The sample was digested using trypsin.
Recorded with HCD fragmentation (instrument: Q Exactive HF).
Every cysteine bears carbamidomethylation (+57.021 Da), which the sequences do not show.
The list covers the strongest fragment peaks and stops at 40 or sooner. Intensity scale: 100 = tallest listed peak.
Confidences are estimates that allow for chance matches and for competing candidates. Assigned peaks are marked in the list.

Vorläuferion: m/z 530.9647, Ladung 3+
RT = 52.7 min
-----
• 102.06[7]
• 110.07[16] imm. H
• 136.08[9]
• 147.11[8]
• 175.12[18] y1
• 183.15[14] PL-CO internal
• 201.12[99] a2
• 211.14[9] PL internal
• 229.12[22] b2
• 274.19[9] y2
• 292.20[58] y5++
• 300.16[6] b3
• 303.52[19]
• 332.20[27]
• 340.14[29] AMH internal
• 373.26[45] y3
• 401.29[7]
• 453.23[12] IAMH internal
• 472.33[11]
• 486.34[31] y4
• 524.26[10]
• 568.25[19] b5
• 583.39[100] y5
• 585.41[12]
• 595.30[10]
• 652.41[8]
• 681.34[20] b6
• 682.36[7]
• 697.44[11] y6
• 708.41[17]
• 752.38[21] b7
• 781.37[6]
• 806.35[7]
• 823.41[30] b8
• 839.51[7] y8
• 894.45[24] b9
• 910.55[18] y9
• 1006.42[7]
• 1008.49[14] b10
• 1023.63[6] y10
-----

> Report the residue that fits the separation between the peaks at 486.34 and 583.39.
Observed 97.05, residue mass 97.05, matched to proline (P).

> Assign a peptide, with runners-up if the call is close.
1. DIAMHIAAANPLVVR (0.99)

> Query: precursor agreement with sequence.
The m/z calculates to 530.9643, so the error is +0.7 ppm.